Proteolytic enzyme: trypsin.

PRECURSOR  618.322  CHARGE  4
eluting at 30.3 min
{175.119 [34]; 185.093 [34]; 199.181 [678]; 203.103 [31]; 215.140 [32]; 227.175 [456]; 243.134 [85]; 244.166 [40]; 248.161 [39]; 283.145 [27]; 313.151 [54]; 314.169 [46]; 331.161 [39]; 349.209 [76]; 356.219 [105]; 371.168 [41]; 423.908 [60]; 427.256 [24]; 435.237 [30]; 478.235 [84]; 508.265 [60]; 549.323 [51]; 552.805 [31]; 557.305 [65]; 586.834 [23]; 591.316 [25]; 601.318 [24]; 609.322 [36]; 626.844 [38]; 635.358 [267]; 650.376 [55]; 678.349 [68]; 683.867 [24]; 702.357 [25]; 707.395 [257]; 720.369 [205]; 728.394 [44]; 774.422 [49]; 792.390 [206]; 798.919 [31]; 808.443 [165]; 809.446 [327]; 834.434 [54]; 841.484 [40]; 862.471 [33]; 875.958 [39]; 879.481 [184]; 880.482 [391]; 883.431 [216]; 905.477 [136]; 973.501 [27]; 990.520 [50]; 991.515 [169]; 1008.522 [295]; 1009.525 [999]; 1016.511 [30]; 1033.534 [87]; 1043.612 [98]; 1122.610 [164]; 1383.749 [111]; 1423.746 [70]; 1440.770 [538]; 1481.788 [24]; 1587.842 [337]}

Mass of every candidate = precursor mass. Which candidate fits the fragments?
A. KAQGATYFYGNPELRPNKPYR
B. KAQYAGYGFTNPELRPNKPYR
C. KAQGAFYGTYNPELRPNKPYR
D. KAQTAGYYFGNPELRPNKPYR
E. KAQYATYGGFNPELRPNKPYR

The answer is KAQTAGYYFGNPELRPNKPYR, option D. Count the b and y ions that match: 12 for A, 9 for B, 8 for C, 14 for D and 11 for E.

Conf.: 99%
Fragment annotation:
y1	175.119
y3	435.237
y6	774.422
y8	1043.612
y9^2+	586.834
y10^2+	635.358
y10^3+	423.908
y11	1383.749
y12	1440.770
y13	1587.842
y14^2+	875.958
b6	557.305
b7	720.369
b8	883.431
y10-NH3^2+	626.844
y11-NH3^2+	683.867
y12-NH3	1423.746
b7-H2O	702.357
b18-H2O^2+	1009.525
Apparently also in the isolation window: ILEATGTSITTK [z=2] - b2 227.175, y2 248.161, y3 349.209, b3 356.219, b4 427.256, y5 549.323, y6 650.376, y7 707.395, y8 808.443, y9 879.481, y10 1008.522